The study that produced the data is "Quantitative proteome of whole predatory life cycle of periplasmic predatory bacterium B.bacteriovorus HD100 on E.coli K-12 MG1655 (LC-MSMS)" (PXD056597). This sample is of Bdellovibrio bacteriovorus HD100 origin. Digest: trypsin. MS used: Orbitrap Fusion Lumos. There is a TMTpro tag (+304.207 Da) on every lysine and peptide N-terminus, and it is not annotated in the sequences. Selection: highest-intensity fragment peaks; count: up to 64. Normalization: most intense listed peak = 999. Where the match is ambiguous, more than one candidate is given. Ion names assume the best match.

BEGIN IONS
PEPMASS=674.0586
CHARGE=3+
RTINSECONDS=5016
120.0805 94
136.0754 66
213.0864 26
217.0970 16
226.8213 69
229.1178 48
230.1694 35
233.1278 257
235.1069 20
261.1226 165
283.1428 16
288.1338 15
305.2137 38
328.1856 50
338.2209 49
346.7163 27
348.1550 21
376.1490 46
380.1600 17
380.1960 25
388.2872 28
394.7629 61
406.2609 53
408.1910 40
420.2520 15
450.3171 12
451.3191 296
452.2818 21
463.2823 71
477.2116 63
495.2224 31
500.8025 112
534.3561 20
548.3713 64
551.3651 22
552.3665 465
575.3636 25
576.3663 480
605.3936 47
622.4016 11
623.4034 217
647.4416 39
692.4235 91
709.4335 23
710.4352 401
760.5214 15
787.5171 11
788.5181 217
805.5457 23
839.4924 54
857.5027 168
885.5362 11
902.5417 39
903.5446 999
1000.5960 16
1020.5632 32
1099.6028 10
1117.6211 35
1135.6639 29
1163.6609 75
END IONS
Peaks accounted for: [(120.08, "Imm-F"), (136.08, "Imm-Y"), (213.09, "int. DP"), (217.10, "int. FS-H2O"), (229.12, "int. LD"), (233.13, "int. PY-CO"), (235.11, "int. FS"), (261.12, "int. PY"), (305.21, "cleaved tag"), (328.19, "int. VLD"), (346.72, "y4-H2O^2"), (376.15, "int. DPY"), (406.26, "b1"), (408.19, "int. PYF"), (420.25, "y5-H2O^2"), (451.32, "y1"), (463.28, "b2"), (495.22, "int. PYFS"), (534.36, "y2-H2O"), (548.37, "a3"), (552.37, "y2"), (576.37, "b3"), (605.39, "y3-H2O"), (623.40, "y3"), (692.42, "y4-H2O"), (710.44, "y4"), (760.52, "a5"), (788.52, "b5"), (839.49, "y5-H2O"), (857.50, "y5"), (885.54, "b6-H2O"), (903.54, "b6"), (1000.60, "b7"), (1020.56, "y6"), (1099.60, "y7-H2O"), (1117.62, "y7"), (1135.66, "a8"), (1163.66, "b8")]
Candidate: TGLVLDPYFSATK (0.99)
PTMs: only the fixed ones
Molecular formula: C82[13C]14H152N16[15N]4O26
Calculated mass: 2019.1538 Da
Mass error: +0.1 ppm
Bond coverage: 11 of 12
Protein match: Glycerol kinase (glpK, Q6MJQ2)
Order not shown by the fragments: V4-L5